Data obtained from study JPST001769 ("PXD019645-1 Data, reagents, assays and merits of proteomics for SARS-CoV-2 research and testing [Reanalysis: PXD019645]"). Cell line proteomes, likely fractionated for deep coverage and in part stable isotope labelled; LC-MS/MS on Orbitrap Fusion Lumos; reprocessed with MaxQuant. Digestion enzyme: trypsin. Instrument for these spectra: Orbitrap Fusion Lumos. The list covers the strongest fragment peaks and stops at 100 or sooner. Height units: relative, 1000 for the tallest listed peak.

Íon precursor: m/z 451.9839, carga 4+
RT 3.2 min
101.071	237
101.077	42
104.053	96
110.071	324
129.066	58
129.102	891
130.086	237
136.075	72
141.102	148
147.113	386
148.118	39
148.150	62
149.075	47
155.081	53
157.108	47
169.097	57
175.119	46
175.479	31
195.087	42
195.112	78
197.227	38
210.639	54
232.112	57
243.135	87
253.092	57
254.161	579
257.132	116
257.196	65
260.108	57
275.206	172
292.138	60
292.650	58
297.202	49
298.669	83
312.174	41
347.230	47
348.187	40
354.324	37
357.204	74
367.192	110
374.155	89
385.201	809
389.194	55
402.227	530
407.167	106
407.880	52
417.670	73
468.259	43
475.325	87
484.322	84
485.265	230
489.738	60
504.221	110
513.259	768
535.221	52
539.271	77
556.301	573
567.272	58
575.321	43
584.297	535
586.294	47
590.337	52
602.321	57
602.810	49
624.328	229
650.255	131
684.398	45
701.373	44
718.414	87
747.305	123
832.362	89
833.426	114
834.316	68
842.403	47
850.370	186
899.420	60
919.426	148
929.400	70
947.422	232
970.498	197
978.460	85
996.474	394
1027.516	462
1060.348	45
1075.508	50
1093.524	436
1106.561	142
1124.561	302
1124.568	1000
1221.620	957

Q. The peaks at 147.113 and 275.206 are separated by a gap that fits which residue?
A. Peak-to-peak difference 128.093; matches lysine (K), residue mass 128.095.

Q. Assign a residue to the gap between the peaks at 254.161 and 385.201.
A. The gap comes to 131.040. The residue that fits is methionine (M), residue mass 131.040.

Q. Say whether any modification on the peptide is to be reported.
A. No reportable modification.

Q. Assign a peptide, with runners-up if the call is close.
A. RPMQAPPGHDQDSLKK - confident, 99%

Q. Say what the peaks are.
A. 147.113 [y1+], 275.206 [y2+], 475.325 [y4+], 718.414 [y6+], 833.426 [y7+], 970.498 [y8+], 1027.516 [y9+], 1124.568 [y10+], 1221.620 [y11+], 407.880 [y11+++], 254.161 [b2+], 385.201 [b3+], 513.259 [b4+], 257.132 [b4++], 584.297 [b5+], 292.650 [b5++], 129.102 [y1-H2O+], 130.086 [y1-NH3+], 257.196 [y2-H2O+], 701.373 [y6-NH3+], 1106.561 [y10-H2O+], 602.810 [y11-NH3++], 367.192 [b3-H2O+], 567.272 [b5-NH3+], 357.204 [a3+], 485.265 [a4+], 556.301 [a5+], 141.102 [internal AP-CO], 155.081 [internal PG], 169.097 [internal AP], 195.087 [internal GH], 195.112 [internal PP], 232.112 [internal MQ-CO], 253.092 [internal HD], 260.108 [internal MQ], 292.138 [internal PGH], 389.194 [internal PPGH], 407.167 [internal PGHD], 504.221 [internal PPGHD], 650.255 [internal PGHDQD], 101.071 [Imm-Q], 104.053 [Imm-M], 110.071 [Imm-H], 148.118 [y1+ M+1]

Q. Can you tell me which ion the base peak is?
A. The ion at m/z 1124.568 is y10+, corresponding to the last 10 residues (PGHDQDSLKK), charge 1+.